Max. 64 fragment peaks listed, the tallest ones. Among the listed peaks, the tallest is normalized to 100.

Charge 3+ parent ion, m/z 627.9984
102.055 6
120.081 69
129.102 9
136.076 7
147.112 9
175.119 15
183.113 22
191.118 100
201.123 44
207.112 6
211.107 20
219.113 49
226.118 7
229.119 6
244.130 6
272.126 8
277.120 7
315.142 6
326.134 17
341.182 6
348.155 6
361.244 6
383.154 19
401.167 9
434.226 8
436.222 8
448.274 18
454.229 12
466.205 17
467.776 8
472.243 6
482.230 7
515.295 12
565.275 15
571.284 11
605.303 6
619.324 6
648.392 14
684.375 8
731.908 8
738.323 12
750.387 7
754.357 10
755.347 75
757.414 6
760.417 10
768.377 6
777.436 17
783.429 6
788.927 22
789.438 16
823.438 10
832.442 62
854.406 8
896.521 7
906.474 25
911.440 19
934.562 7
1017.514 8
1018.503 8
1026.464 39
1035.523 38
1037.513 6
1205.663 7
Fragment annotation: a2 191.12, immonium F 120.08, y17++ 832.44, b2 219.11, y16++ 788.93, y5 571.28, y15++ 760.42, y17-H2O++ 823.44, y1-H2O 129.10, y1 147.11, y6 684.38, y14++ 731.91, y4 434.23, y11 1205.66, y8 896.52, y7 783.43, immonium E 102.06
What it could be: {"AFSGGSGLTAHLVIHTGEK": "99%"}
Calculated monoisotopic mass: 1880.9745 Da | Mass error: -0.6 ppm | Matched intensity: 38% | Cleavages seen: 11 of 18 | Order taken from the database: A1-F2, S6-L8, T9-H11, T16-E18

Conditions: Experimental condition: run type: standard. The technique used to fragment the peptides was HCD. No biological sample was used; the peptides were synthesised.